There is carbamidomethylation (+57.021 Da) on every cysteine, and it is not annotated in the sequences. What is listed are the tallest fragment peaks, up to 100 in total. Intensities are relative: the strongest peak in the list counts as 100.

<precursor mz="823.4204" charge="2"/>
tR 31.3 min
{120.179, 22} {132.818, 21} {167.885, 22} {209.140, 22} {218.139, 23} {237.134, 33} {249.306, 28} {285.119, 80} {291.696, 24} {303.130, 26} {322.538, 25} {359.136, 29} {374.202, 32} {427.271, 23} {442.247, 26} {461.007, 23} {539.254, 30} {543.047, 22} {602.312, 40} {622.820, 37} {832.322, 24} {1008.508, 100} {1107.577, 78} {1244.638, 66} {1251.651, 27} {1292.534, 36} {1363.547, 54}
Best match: STNVHVYSRPGASAIS
Confidence: 0.90
Mods: none | Chemical formula: C70H112N22O24 | Theoretical neutral mass: 1644.8220 Da | Precursor mass error: +2.6 ppm | Matched intensity: 53% | Bond coverage: 5 of 15 | Observed mass: 1644.826 Da | Cleavage: one end was not made by the enzyme
Fragment annotation:
602.312	y7
1008.508	y10
1107.577	y11
1244.638	y12
622.820	y12++
303.130	b3
539.254	b5
285.119	b3-H2O
209.140	int. VH-CO
237.134	int. VH

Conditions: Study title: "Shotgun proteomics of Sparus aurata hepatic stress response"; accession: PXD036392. The sample was obtained from Sparus aurata. Sample conditions: material: liver; trial: overcrowding; time: 54 days. Proteolytic enzyme: trypsin. Which instrument? Q Exactive.